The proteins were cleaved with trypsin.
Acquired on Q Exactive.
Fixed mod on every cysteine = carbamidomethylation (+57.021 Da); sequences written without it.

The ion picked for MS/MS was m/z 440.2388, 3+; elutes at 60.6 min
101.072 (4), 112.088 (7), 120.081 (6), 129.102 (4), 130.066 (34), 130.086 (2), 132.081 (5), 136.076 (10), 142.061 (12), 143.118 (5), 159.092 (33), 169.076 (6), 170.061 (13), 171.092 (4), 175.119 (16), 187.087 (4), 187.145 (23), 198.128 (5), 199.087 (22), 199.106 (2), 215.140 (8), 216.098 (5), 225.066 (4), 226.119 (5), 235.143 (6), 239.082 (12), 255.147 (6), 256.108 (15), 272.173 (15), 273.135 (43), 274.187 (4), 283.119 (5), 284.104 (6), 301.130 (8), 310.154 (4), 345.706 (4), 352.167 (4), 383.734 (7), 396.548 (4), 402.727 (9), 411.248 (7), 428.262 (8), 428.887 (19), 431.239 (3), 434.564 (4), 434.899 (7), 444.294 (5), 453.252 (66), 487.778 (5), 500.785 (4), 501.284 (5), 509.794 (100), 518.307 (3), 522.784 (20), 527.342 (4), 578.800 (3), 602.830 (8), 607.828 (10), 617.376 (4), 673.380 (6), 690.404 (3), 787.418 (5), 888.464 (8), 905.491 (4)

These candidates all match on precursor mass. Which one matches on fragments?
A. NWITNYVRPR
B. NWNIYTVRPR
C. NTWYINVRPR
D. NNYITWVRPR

NWITNYVRPR, candidate A.

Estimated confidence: 99%
What each peak is:
112.088,immonium R-NH3
136.076,immonium Y
159.092,immonium W
175.119,y1
187.145,IT-CO internal
215.140,IT internal
216.098,TN internal
255.147,y2-NH3
272.173,y2
273.135,a2
283.119,b2-H2O
284.104,b2-NH3
301.130,b2
345.706,y5 2+
402.727,y6 2+
411.248,y3-NH3
434.564,parent-NH3 3+
453.252,y7 2+
500.785,y8-H2O 2+
501.284,y8-NH3 2+
509.794,y8 2+
527.342,y4
602.830,y9 2+
673.380,y5-NH3
690.404,y5
787.418,y6-NH3
888.464,y7-NH3
905.491,y7